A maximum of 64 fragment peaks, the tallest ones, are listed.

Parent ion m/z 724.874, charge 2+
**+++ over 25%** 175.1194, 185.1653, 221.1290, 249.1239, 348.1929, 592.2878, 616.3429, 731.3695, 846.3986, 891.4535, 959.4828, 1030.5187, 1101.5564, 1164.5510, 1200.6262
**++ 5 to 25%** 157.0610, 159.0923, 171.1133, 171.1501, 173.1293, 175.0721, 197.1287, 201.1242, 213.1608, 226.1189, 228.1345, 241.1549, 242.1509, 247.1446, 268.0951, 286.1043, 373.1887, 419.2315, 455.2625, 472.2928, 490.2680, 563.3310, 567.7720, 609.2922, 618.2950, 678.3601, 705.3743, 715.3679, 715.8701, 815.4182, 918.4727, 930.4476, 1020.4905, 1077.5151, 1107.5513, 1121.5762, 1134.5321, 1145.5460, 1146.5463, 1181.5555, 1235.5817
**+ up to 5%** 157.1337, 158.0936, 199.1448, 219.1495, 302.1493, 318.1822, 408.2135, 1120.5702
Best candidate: TFVAALDN(+0.98)GSPVTR
Conf.: very high
Runners-up: nothing close
PTMs: deamidation on N8
Calculated monoisotopic mass: 1447.7307 Da
Intensity explained: 64%
Bond coverage: 9 of 13
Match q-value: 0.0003
Taxon: Bombyx mori
Precursor neutral mass: 1447.733 Da
Order not fixed by the main ion series: T1-F2, G9-S10, P11-T13
Peak identities:
  175.1194 y1
  472.2928 y4
  616.3429 y6
  731.3695 y7
  846.3986 y8
  959.4828 y9
  1030.5187 y10
  1101.5564 y11
  1200.6262 y12
  249.1239 b2
  348.1929 b3
  419.2315 b4
  490.2680 b5
  158.0936 y1-NH3
  455.2625 y4-NH3
  221.1290 a2
  715.8701 prec-H2O^2
  171.1133 int(VA)
  173.1293 int(VT-CO)
  197.1287 int(PV)
  201.1242 int(VT)
  219.1495 int(FV-CO)
  242.1509 int(VAA)
  247.1446 int(FV)
  318.1822 int(FVA)

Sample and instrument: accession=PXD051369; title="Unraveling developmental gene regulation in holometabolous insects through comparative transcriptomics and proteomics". The sample is from Bombyx mori. The peptides result from digestion with trypsin. Tandem mass spectra were obtained on Orbitrap Exploris 480 by means of HCD fragmentation.